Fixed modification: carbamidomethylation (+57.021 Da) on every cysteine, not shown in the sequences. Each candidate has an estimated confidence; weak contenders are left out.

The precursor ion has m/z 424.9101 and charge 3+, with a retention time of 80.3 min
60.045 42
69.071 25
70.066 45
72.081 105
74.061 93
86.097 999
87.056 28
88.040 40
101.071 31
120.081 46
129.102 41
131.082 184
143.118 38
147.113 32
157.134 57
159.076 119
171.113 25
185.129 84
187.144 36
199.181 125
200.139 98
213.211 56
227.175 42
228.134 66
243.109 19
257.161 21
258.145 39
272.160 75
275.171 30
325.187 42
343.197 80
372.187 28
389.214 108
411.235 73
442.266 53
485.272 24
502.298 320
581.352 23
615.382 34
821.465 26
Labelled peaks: {"86.097": "immonium L/I", "502.298": "y4", "131.082": "a2", "199.181": "internal IL-CO", "159.076": "b2", "389.214": "y3", "72.081": "immonium V", "200.139": "internal LN-CO", "74.061": "y1^2", "185.129": "internal AL", "343.197": "b4", "272.160": "b3", "228.134": "internal LN", "157.134": "internal AL-CO", "442.266": "b5", "227.175": "internal IL", "60.045": "a1", "325.187": "b4-H2O", "129.102": "y1-H2O", "88.040": "immonium D", "258.145": "y2-NH3", "143.118": "internal AV-CO", "615.382": "y5", "147.113": "y1", "101.071": "immonium Q", "275.171": "y2", "87.056": "immonium N", "372.187": "y3-NH3", "171.113": "internal AV", "485.272": "y4-NH3", "257.161": "y2-H2O", "243.109": "internal NQ"}
What it could be:
1) SALAVDTILNQK, probability 99%
PTMs: none; Elemental formula: C55H97N15O19; Monoisotopic mass: 1271.7085 Da; Precursor mass error: -0.0 ppm; Matched intensity: 90%; Bonds covered: 9 of 11; Protein: ATP synthase subunit alpha (CNAG_05750, J9VP88); Location: 207-218; Precursor neutral mass: 1271.708 Da; Stretches of unproven order: S1-A2, D6-T7

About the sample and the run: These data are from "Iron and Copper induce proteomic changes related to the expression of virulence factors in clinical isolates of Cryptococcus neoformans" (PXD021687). Sample organism: Cryptococcus neoformans VNI. The sample: strain: clinical isolate 2807 (VNI); material: cytoplasmic protein extract of yeast cells; medium: minimal medium. Digestion enzyme: trypsin. These spectra were measured on Q Exactive HF.